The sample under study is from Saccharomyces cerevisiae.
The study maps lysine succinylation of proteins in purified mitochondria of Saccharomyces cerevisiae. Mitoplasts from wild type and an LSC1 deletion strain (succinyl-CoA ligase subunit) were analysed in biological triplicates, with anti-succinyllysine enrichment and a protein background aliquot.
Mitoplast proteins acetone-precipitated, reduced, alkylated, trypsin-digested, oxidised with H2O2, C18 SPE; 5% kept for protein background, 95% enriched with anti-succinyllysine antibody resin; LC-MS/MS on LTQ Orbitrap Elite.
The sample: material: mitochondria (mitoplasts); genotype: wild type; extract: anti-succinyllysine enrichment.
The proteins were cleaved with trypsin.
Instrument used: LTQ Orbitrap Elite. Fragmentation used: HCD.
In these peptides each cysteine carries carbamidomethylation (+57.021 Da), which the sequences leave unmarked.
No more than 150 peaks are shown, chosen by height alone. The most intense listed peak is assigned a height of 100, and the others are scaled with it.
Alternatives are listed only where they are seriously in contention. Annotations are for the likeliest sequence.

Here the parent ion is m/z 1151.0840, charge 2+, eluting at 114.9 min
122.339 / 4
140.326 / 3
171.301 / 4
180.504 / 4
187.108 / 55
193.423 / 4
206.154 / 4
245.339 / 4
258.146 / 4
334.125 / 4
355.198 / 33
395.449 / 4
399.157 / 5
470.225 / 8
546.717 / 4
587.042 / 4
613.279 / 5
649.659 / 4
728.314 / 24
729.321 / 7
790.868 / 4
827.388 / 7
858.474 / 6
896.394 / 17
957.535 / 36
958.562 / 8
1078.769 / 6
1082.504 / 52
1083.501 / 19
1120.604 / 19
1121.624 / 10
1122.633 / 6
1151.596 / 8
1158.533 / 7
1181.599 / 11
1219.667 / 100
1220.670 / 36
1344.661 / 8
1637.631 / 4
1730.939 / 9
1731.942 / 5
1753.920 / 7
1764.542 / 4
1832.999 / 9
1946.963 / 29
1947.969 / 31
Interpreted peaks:
ion	m/z
y2 +PA	187.108
y3 +A	258.146
y4 +P	355.198
y5 +D	470.225
y11	1082.504
b9	858.474
b10 +V	957.535
b11 +Y	1120.604
b12 +V	1219.667
b19	1946.963
y9-H2O	896.394
y11 13C	1083.501
b12 13C	1220.670
b19 13C	1947.969
Assignment: KGSVTSVQAVYVPADDLTDPAPA [0.90]
Molecular formula: C101H161N25O36; Calculated monoisotopic mass: 2300.1536 Da; Precursor error: -0.1 ppm; Intensity explained: 69%; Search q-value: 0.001; Protein match: ATP synthase subunit beta, mitochondrial (ATP2, P00830); Residues: 334-356; Organism: Saccharomyces cerevisiae